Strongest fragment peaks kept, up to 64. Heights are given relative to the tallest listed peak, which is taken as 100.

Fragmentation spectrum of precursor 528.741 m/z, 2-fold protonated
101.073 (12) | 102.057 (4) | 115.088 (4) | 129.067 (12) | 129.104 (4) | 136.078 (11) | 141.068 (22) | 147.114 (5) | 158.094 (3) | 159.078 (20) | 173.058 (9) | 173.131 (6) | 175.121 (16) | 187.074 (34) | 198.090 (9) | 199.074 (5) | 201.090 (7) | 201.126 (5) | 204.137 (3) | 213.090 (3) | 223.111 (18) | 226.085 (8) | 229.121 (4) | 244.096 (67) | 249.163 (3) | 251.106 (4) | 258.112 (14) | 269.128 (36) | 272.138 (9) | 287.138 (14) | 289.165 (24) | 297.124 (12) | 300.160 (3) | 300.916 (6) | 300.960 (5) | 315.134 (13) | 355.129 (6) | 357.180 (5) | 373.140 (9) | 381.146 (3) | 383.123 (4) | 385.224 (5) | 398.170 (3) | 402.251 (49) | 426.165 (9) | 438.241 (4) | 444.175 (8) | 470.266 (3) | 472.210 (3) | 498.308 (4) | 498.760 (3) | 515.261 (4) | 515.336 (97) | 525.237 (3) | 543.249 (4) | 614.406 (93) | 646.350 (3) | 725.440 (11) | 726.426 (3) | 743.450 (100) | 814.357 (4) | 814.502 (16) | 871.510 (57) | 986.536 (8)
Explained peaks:
147.114,y1
204.137,y2
438.241,y4
814.357,y8
129.104,y1-H2O
226.085,b3-NH3
ID: GGQGGMMSFGK [highly likely, 90%]
Modifications: none | Molecular formula: C43H69N13O14S2 | Intensity explained: 3% | Cleavages seen: 4 of 10 | Observed mass: 1055.467 Da

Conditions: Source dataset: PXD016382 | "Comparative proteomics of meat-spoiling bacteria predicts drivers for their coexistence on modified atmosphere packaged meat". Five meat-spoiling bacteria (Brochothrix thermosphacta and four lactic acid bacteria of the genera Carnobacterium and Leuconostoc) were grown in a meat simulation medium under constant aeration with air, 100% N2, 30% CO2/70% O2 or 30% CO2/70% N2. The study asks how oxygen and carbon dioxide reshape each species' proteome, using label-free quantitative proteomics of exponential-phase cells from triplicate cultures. Sample details: material: bacterial cells; medium: meat simulation medium; time: exponential growth phase. Cleaved with trypsin. Instrument and fragmentation method: Q Exactive HF-X, HCD.